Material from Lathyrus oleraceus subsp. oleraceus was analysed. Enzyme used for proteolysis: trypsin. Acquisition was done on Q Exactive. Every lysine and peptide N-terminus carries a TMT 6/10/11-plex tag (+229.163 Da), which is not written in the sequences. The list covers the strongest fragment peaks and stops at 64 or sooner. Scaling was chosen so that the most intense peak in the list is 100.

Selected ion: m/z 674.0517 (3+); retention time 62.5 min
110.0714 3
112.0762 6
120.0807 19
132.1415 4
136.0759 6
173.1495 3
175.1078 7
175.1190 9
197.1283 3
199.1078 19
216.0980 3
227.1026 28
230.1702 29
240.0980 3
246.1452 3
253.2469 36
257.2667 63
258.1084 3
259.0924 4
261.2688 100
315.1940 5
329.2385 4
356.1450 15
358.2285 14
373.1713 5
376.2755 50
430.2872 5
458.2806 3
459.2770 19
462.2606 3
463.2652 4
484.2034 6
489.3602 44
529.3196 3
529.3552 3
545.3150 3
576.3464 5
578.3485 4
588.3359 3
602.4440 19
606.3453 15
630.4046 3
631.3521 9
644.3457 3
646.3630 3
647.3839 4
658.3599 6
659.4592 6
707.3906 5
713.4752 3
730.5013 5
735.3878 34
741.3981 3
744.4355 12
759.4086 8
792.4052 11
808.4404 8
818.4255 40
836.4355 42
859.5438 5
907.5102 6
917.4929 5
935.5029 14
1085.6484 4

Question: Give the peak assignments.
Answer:
120.0807,F immonium
197.1283,int(VP)
199.1078,int(PE-CO)
227.1026,int(PE)
230.1702,cleaved tag
240.0980,int(EQ-H2O)
258.1084,int(EQ)
259.0924,int(EE)
356.1450,int(PEE)
358.2285,b1
376.2755,y1
459.2770,b2
484.2034,int(PEEQ)
489.3602,y2
578.3485,a3
588.3359,b3-H2O
602.4440,y3
606.3453,b3
707.3906,a4
713.4752,y4-NH3
730.5013,y4
735.3878,b4
808.4404,a5
818.4255,b5-H2O
836.4355,b5
859.5438,y5
907.5102,a6
917.4929,b6-H2O
935.5029,b6
1085.6484,y7

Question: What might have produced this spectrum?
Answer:
  QTFETVPEEQLLK 99%

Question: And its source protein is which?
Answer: Cleavage polyadenylation factor subunit fip1 (KIW84_051560, A0A9D4WMP9, Pisum sativum), residues 143 to 155.

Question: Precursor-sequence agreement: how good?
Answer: Error in ppm: +1.9 (calculated m/z 674.0504).